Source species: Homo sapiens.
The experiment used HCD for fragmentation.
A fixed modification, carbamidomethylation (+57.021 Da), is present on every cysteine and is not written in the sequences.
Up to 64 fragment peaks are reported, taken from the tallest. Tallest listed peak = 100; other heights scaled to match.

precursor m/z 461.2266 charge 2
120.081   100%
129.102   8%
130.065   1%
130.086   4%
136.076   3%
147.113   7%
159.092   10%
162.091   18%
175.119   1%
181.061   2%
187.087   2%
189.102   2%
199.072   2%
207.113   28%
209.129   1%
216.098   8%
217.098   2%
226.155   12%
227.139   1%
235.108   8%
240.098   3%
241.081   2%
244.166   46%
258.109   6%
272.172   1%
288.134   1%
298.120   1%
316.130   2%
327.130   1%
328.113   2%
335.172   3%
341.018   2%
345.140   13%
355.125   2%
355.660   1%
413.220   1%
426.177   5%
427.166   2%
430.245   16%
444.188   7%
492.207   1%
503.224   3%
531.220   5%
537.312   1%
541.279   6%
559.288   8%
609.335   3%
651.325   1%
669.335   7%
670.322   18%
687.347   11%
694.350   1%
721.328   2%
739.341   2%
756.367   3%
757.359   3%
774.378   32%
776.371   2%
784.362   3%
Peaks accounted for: 147.113 y1+, 244.166 y2+, 430.245 y3+, 559.288 y4+, 687.347 y5+, 774.378 y6+, 235.108 b2+, 492.207 b4+, 129.102 y1-H2O+, 130.086 y1-NH3+, 226.155 y2-H2O+, 227.139 y2-NH3+, 413.220 y3-NH3+, 541.279 y4-H2O+, 669.335 y5-H2O+, 670.322 y5-NH3+, 756.367 y6-H2O+, 757.359 y6-NH3+, 217.098 b2-H2O+, 207.113 a2+, 335.172 a3+, 216.098 int SQ, 240.098 int QE-H2O, 258.109 int QE, 288.134 int EW-CO, 298.120 int EW-H2O, 316.130 int EW, 327.130 int SQE-H2O, 345.140 int SQE, 426.177 int QEW-H2O, 444.188 int QEW, 531.220 int SQEW, 120.081 immonium F, 159.092 immonium W
Best candidate: FSQEWPK - firm
Modified residues: none; Chemical formula: C44H60N10O12; Intensity explained: 87%; Bonds covered: 6 of 6; Organism: Homo sapiens; Neutral mass: 920.439 Da; Residues whose order the peaks leave open: none